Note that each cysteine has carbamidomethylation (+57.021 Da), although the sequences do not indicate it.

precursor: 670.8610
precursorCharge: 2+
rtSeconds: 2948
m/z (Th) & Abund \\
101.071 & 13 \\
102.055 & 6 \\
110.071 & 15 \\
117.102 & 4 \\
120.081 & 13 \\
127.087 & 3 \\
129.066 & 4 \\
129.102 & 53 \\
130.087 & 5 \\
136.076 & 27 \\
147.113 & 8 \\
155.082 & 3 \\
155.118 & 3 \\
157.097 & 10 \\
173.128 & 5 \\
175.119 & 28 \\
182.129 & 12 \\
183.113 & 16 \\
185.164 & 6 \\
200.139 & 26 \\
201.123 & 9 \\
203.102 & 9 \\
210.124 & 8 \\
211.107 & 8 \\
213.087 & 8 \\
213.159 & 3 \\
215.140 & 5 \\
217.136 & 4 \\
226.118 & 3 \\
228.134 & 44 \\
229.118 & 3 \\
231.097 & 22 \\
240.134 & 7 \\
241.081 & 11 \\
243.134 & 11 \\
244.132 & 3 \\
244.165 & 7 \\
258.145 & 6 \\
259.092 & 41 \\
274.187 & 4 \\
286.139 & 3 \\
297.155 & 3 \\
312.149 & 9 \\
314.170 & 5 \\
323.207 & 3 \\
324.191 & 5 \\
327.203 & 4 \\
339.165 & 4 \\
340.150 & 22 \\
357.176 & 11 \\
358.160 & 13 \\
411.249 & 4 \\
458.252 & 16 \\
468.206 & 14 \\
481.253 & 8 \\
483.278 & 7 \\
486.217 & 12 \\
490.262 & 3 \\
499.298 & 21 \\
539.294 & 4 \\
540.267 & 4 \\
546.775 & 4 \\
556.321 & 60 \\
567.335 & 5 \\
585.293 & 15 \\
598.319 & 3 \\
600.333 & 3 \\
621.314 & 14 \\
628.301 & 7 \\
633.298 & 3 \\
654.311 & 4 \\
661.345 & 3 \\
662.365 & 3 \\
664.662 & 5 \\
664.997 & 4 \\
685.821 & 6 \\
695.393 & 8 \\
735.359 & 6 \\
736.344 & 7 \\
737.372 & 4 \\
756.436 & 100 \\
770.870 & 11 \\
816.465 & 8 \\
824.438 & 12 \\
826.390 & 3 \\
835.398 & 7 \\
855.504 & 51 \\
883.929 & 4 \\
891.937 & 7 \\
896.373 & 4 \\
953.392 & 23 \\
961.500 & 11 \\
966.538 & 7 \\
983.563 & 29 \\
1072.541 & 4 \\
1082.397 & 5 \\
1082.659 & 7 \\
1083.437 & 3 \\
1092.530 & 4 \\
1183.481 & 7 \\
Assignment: EEVQVSLGPQVR
Estimated probability: 0.99
Modifications: none
Calculated mass: 1339.7096 Da
Explained intensity: 55%
Cleavages seen: 8 of 11
Protein: 40S ribosomal protein S14 (100118332, A0A7M7G7M3)
Measured neutral mass: 1339.707 Da
Order not fixed by the main ion series: S6-L7, P9-Q10
Interpreted peaks: 101.071 -> imm(Q), 102.055 -> a1, 127.087 -> GP-CO internal, 155.082 -> GP internal, 173.128 -> SL-CO internal, 175.119 -> y1, 183.113 -> SL-H2O internal, 200.139 -> VQ-CO internal, 201.123 -> SL internal, 211.107 -> EV-H2O internal, 226.118 -> PQ internal, 228.134 -> VQ internal, 229.118 -> EV internal, 231.097 -> a2, 241.081 -> b2-H2O, 259.092 -> b2, 274.187 -> y2, 327.203 -> VQV internal, 339.165 -> EVQ-H2O internal, 340.150 -> b3-H2O, 357.176 -> EVQ internal, 358.160 -> b3, 468.206 -> b4-H2O, 483.278 -> y9-H2O 2+, 486.217 -> b4, 499.298 -> y4, 539.294 -> y5-NH3, 556.321 -> y5, 585.293 -> b5, 654.311 -> b6-H2O, 756.436 -> y7, 855.504 -> y8, 966.538 -> y9-NH3, 983.563 -> y9
Probable co-eluting peptide: GVTEGCDYPWR (2+, m/z 670.29): 157.097 -> b2, 258.145 -> b3, 458.252 -> y3, 621.314 -> y4, 736.344 -> y5, 896.373 -> y6, 953.392 -> y7, 1183.481 -> y9

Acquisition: Species: Nasonia vitripennis. Digestion was done with trypsin. Data acquired on Q Exactive HF.